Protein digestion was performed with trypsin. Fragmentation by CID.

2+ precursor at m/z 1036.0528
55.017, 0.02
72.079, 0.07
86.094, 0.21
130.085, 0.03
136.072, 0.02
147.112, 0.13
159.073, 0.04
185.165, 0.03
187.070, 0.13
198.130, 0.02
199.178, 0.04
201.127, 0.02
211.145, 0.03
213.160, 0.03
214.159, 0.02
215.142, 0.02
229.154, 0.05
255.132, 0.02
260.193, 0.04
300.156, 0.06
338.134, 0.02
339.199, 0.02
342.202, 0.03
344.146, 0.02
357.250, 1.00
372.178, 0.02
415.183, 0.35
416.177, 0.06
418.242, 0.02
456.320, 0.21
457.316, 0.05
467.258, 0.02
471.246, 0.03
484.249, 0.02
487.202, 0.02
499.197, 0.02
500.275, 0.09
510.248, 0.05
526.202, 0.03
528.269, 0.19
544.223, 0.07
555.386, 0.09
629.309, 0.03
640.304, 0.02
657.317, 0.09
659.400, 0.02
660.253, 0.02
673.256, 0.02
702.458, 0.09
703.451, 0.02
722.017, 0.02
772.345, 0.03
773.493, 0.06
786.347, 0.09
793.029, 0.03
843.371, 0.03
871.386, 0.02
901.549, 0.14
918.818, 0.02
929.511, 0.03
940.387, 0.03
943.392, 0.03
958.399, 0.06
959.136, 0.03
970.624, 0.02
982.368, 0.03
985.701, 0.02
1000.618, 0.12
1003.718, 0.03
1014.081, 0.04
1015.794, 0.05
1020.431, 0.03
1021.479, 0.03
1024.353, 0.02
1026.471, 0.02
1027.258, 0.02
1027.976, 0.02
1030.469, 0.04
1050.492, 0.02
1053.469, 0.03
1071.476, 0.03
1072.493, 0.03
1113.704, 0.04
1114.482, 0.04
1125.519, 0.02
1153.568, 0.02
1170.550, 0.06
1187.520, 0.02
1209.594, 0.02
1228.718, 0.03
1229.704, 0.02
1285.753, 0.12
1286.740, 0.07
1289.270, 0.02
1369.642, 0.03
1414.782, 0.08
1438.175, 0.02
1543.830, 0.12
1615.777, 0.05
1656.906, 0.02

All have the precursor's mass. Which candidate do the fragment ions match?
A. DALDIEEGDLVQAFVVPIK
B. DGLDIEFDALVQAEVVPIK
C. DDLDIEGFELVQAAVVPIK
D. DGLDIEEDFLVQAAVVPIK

A, i.e. DALDIEEGDLVQAFVVPIK. Per candidate, the matched b and y ions number 27 for A, 6 for B, 7 for C and 7 for D.

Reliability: near certain
Fragment annotation: 72.08 is V immonium; 86.09 is L/I immonium; 130.09 is y1-NH3; 147.11 is y1; 185.17 is int LV-CO; 187.07 is b2; 211.15 is int PI; 213.16 is int LV; 260.19 is y2; 300.16 is b3; 342.20 is int LDI; 357.25 is y3; 372.18 is int IEE; 415.18 is b4; 456.32 is y4; 471.25 is int LDIE; 487.20 is int DIEE; 510.25 is b5-H2O; 528.27 is b5; 555.39 is y5; 629.31 is a6; 657.32 is b6; 702.46 is y6; 773.49 is y7; 786.35 is b7; 843.37 is b8; 901.55 is y8; 940.39 is b9-H2O; 958.40 is b9; 1000.62 is y9; 1053.47 is b10-H2O; 1071.48 is b10; 1113.70 is y10; 1170.55 is b11; 1228.72 is y11; 1285.75 is y12; 1369.64 is b13; 1414.78 is y13; 1543.83 is y14; 1615.78 is b15; 1656.91 is y15